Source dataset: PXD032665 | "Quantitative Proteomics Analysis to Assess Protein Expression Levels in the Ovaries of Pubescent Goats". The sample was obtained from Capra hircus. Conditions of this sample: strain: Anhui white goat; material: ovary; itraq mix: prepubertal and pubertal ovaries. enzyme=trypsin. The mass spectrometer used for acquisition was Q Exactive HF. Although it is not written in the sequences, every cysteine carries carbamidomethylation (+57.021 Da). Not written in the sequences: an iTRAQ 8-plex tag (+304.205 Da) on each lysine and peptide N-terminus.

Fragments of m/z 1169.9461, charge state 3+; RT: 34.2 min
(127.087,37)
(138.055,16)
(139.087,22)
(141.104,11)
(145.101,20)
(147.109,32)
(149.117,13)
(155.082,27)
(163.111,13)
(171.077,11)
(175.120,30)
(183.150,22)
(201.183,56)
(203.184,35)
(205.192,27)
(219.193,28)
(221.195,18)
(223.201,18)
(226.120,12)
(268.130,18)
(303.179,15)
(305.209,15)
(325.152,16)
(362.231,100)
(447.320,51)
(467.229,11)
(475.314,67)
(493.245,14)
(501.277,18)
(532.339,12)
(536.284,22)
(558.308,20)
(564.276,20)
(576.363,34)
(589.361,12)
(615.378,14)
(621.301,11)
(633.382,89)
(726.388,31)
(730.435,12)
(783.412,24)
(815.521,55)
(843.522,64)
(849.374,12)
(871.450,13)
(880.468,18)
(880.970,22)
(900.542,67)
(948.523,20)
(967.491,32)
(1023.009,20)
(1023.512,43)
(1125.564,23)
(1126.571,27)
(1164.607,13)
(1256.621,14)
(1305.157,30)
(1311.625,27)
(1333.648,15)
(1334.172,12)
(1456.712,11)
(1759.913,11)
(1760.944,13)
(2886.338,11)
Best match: none found
Precursor neutral mass: 3506.816 Da